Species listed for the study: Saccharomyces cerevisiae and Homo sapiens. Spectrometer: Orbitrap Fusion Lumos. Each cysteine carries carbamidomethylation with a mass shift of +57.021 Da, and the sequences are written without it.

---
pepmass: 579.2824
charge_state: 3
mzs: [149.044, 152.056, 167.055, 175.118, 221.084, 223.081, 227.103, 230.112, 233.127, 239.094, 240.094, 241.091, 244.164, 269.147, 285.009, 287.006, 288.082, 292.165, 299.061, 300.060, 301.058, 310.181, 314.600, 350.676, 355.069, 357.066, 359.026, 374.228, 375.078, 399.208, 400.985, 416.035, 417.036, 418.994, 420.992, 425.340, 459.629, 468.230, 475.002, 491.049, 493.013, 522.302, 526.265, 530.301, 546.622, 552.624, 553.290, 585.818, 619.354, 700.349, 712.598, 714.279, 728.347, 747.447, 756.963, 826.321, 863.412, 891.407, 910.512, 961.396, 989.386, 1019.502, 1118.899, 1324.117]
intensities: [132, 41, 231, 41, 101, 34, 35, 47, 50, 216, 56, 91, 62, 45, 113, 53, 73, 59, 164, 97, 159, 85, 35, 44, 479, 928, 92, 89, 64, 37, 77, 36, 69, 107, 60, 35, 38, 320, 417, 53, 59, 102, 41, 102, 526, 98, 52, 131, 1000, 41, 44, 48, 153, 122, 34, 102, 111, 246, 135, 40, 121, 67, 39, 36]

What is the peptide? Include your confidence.
RQNS(ph)PYYKPSFLR 0.99

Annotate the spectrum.
| m/z | ion |
|---|---|
| 619.354 | y5 |
| 546.622 | precursor-H3PO4+++ |
| 468.230 | b4-H3PO4 |
| 891.407 | b7-H3PO4 |
| 728.347 | b6-H3PO4 |
| 910.512 | y7 |
| 585.818 | y9++ |
| 747.447 | y6 |
| 989.386 | b7 |
| 826.321 | b6 |
| 522.302 | y4 |
| 374.228 | y6++ |
| 310.181 | y5++ |
| 1019.502 | b8-H3PO4 |
| 175.118 | y1 |
| 961.396 | a7 |
| 399.208 | b3 |

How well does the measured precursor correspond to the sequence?
The expected m/z is 579.2820, making the error +0.6 ppm.

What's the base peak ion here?
The ion y5 accounts for m/z 619.354: the last 5 residues (PSFLR), charge 1+.